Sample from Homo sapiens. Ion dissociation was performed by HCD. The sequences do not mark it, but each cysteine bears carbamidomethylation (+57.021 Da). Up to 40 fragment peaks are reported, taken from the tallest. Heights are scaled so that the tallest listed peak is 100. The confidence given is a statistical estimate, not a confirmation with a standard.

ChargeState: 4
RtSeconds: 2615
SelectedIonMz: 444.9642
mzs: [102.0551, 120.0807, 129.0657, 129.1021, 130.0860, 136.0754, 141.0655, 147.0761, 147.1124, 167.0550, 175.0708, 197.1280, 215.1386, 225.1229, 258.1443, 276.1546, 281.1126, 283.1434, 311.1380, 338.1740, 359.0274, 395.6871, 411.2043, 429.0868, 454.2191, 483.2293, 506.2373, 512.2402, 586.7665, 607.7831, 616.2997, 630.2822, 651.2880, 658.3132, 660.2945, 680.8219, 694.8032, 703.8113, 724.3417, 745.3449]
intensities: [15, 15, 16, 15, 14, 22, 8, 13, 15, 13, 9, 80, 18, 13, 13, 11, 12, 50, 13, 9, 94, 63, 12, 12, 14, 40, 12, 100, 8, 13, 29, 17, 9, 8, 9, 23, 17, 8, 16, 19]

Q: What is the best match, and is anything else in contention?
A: ELSSEGIRDDRNEEK 0.99

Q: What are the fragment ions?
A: 147.1124 y1, 276.1546 y2, 338.1740 y5++, 395.6871 y6++, 616.2997 y10++, 411.2043 y10+++, 680.8219 y11++, 454.2191 y11+++, 724.3417 y12++, 483.2293 y12+++, 512.2402 y13+++, 129.1021 y1-H2O, 130.0860 y1-NH3, 258.1443 y2-H2O, 658.3132 y5-NH3, 225.1229 b2-H2O, 102.0551 a1, 215.1386 a2, 147.0761 int(SS-CO), 175.0708 int(SS)

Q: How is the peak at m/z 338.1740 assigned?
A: m/z 338.1740, ion y5++, the last 5 residues (RNEEK), charge 2+.

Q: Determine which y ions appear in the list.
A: y1, y2, y5, y6, y10, y11, y12 and y13.